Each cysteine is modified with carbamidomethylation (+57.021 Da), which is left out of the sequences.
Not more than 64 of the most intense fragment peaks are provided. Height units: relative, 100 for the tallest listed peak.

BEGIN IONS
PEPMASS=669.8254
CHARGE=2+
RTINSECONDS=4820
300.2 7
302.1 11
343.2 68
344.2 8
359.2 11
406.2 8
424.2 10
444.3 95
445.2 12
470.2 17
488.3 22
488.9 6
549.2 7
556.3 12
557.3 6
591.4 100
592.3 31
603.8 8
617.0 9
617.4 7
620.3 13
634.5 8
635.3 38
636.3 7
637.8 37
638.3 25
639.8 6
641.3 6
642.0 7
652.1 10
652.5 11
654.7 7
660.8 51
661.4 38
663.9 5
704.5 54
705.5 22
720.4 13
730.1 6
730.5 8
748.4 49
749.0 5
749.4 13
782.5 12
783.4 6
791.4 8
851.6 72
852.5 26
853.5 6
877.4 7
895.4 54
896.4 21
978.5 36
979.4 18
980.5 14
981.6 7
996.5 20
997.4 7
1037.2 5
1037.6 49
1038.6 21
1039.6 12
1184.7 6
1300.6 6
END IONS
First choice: GPM[Oxidation]GEFIFTPAR (0.99)
Modifications: oxidation on M3; Formula: C61H91N15O17S; Theoretical neutral mass: 1337.6438 Da; Error: -5.6 ppm; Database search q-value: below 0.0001; Protein match: Nitrate reductase (AB1Y20_022761, A0AB34JHZ0); Position in protein: 695-706; Residues whose order the peaks leave open: P10-R12
Peak labels: {"302.1": "b3", "343.2": "y3", "359.2": "b4", "444.3": "y4", "445.2": "y4 iso1", "470.2": "b5-H2O", "488.3": "b5", "591.4": "y5", "592.3": "y5 iso1", "617.4": "b6-H2O", "635.3": "b6", "636.3": "b6 iso1", "641.3": "y11^2+", "660.8": "parent-H2O^2+", "704.5": "y6", "705.5": "y6 iso1", "720.4": "a7", "748.4": "b7", "851.6": "y7", "852.5": "y7 iso1", "877.4": "b8-H2O", "895.4": "b8", "896.4": "b8 iso1", "978.5": "b9-H2O", "979.4": "b9-H2O iso1", "996.5": "b9", "997.4": "b9 iso1", "1037.6": "y9", "1038.6": "y9 iso1", "1184.7": "y10"}

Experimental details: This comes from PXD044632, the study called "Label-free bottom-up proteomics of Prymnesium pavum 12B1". Species sampled: Prymnesium parvum. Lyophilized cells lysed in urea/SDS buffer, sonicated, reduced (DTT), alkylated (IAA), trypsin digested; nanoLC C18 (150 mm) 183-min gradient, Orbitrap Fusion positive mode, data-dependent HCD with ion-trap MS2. Proteins were subjected to digestion with trypsin. MS instrument: Orbitrap Fusion | fragmentation: CID. Fragment masses are of low resolution, good to about 0.5 m/z.